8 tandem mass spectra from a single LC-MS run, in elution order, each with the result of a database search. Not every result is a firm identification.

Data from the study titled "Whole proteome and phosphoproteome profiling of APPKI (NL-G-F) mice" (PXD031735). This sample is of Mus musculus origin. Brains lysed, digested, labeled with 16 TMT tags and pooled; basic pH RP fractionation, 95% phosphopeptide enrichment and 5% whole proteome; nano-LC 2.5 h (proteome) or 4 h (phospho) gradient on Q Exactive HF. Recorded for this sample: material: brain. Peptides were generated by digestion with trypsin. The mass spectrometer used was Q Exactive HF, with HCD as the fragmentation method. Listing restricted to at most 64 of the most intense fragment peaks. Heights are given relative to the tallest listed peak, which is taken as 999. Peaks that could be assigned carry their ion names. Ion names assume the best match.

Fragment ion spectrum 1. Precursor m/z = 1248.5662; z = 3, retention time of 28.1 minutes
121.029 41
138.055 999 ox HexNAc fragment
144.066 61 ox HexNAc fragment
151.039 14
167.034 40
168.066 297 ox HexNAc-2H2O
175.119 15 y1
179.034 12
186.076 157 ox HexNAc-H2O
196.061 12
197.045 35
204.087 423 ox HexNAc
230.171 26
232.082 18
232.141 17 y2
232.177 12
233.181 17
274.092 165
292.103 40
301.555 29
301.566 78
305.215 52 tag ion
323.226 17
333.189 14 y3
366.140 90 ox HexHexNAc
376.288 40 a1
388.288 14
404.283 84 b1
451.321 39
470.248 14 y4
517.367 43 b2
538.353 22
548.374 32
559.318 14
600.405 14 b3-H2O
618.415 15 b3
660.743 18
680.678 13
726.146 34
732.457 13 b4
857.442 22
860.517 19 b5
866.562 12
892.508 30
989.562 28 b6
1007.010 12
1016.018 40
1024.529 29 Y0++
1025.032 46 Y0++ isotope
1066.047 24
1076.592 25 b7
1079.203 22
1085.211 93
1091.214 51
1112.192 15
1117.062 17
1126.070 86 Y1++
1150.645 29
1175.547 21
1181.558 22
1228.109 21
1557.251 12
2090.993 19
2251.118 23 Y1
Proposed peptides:
- [TMTpro]-VLTNQESPYQNHTGR with an N-glycan of about 1696 Da, composition not settled (prob. 0.90)

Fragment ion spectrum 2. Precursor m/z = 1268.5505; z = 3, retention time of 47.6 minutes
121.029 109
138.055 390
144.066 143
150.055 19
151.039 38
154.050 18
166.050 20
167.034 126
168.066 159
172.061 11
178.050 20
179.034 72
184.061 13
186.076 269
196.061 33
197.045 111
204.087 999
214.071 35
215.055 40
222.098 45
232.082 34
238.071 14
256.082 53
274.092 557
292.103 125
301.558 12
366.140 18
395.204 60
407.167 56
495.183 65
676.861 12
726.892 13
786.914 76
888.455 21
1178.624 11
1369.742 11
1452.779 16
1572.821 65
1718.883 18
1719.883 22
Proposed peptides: none found

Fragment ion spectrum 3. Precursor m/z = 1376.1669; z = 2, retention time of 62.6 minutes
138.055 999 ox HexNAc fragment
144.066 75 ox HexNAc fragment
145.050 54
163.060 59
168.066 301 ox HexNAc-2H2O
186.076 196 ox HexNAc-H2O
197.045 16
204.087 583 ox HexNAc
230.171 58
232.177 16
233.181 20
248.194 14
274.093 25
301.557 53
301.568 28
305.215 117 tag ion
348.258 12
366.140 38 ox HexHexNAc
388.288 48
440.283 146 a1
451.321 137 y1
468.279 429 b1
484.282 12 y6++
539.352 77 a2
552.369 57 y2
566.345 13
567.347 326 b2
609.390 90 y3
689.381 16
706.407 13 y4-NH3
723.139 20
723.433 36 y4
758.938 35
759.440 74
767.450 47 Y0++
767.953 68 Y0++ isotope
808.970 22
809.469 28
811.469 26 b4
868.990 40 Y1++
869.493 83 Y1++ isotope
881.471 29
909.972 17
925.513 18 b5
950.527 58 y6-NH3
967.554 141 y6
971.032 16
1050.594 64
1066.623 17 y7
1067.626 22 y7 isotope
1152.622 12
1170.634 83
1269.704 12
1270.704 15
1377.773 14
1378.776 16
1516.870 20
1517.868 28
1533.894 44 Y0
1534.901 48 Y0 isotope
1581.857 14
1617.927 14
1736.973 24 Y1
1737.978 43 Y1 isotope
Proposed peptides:
- [TMTpro]-YVPFNGTK[TMTpro] carrying about 1216 Da of N-glycan of unsettled composition, taking the precursor as the M+1 isotope peak (prob. 0.90)

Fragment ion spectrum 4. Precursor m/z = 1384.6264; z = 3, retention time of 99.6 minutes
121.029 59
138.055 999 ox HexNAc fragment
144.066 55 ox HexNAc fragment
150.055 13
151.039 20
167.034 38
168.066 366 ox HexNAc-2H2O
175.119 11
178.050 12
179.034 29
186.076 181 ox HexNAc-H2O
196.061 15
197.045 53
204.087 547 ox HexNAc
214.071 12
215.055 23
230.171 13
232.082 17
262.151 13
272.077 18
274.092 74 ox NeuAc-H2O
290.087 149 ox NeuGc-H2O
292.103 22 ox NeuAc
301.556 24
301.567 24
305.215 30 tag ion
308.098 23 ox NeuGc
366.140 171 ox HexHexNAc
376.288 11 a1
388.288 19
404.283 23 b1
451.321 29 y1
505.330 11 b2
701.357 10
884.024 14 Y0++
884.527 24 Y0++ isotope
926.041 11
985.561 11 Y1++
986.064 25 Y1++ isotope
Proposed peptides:
- [TMTpro]-VTINNWVAN[Glycan:HexNAc4Hex6NeuAc1NeuGc1]K[TMTpro] with an M+2 precursor (prob. 0.90)
Share of listed intensity explained: 86%
Bonds covered: 3 of 9
Protein match: Antithrombin-III (Serpinc1, P32261)
Species: Mus musculus

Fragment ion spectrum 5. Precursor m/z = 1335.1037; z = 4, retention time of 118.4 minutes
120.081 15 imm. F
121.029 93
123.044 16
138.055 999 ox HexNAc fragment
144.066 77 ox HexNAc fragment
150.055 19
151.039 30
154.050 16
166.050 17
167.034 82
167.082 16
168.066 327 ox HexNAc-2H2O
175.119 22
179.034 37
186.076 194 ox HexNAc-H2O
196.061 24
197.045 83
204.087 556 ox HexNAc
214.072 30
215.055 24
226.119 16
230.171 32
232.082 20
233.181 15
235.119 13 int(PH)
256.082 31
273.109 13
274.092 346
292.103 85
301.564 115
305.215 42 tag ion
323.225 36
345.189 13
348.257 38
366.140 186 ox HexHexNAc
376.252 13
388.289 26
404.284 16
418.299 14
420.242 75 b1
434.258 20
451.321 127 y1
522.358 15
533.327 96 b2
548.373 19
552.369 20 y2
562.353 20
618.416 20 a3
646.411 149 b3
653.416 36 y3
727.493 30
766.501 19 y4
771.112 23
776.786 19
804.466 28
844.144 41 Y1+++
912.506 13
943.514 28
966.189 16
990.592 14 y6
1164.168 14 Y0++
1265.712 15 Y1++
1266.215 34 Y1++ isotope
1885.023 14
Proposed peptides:
- [TMTpro]-DLIPPHVNFSHLTTK[TMTpro] carrying about 3010 Da of N-glycan of unsettled composition (prob. 0.90)

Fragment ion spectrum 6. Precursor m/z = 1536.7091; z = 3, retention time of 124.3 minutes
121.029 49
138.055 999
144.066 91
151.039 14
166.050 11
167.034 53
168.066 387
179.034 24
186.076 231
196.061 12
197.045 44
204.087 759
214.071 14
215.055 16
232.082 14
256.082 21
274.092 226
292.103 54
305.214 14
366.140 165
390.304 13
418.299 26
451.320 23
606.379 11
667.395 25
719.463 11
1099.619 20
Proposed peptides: none found

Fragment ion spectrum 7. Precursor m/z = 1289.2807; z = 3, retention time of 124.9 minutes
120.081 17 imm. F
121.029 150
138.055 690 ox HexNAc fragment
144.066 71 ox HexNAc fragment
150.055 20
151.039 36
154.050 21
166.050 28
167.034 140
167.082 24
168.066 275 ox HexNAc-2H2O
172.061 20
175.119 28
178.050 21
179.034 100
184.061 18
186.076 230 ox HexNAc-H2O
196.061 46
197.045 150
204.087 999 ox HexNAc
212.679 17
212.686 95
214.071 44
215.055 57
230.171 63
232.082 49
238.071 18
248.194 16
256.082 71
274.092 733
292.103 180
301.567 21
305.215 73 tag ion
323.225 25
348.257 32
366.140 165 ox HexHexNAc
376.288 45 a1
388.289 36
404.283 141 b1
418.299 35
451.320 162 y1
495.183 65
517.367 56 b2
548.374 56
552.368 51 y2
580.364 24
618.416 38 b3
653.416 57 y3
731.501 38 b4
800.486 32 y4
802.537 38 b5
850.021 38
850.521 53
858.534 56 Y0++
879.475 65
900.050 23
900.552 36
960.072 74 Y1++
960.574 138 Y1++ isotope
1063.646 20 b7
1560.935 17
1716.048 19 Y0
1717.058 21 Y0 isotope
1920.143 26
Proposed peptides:
- [TMTpro]-VLTLANFTTK[TMTpro] carrying about 2150 Da of N-glycan of unsettled composition (prob. 0.90)

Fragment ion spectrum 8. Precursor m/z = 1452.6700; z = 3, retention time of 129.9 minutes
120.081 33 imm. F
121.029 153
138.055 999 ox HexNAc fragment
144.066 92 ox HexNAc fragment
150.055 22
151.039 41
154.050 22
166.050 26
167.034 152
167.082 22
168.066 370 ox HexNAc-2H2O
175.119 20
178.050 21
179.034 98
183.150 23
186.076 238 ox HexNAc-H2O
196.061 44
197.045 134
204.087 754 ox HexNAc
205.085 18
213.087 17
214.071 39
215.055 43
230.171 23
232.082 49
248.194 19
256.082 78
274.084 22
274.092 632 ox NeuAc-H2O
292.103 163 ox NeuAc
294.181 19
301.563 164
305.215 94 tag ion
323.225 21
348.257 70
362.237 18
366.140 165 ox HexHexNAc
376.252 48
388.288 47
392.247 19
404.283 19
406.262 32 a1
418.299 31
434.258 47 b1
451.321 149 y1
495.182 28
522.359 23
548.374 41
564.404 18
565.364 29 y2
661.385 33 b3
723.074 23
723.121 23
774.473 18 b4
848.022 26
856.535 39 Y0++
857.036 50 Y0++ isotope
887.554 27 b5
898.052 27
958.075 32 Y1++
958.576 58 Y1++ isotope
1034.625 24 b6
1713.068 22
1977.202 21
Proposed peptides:
- [TMTpro]-ELNILFLN[Glycan:HexNAc6Hex7NeuAc1]K[TMTpro] (prob. 0.90)
Share of listed intensity explained: 69%
Bonds covered: 7 of 8
Protein match: Cell adhesion molecule 2 (Cadm2, Q8BLQ9)
Species: Mus musculus